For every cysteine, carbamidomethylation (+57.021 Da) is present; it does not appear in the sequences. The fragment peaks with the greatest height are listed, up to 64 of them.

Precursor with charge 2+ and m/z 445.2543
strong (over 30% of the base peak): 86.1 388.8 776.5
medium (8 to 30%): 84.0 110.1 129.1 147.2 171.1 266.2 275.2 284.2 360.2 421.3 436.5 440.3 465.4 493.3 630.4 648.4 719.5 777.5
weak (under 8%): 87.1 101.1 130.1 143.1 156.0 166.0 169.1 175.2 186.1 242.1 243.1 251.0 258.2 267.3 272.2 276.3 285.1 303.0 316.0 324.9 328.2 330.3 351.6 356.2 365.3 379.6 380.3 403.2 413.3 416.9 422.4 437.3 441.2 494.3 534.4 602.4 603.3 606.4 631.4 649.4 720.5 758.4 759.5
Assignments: 147.2 y1+, 284.2 y2+, 421.3 y3+, 534.4 y4+, 648.4 y5+, 719.5 y6+, 360.2 y6++, 776.5 y7+, 388.8 y7++, 171.1 b2+, 356.2 b4+, 606.4 b6+, 129.1 y1-H2O+, 266.2 y2-H2O+, 630.4 y5-H2O+, 758.4 y7-H2O+, 759.5 y7-NH3+, 143.1 a2+, 328.2 a4+, 436.5 parent-H2O++, 110.1 immonium H, 422.4 y3+ iso1, 649.4 y5+ iso1, 720.5 y6+ iso1, 777.5 y7+ iso1
Putative peptide: IGANIHHK
Match confidence: 0.99
Other contenders: nothing close
Molecular formula: C39H64N14O10
Theoretical neutral mass: 888.4930 Da
Mass error: +1.2 ppm
Backbone bonds with an ion: 7 of 7
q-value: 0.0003
Protein: Transmembrane protein (TGME49_289360, S8EWW9)
Precursor neutral mass: 888.494 Da
Stretches of unproven order: none

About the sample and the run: Species sampled: Toxoplasma gondii. The protein sample was treated with trypsin for digestion. Instrument = Orbitrap Eclipse. Expect fragment mass errors of up to 0.5 m/z.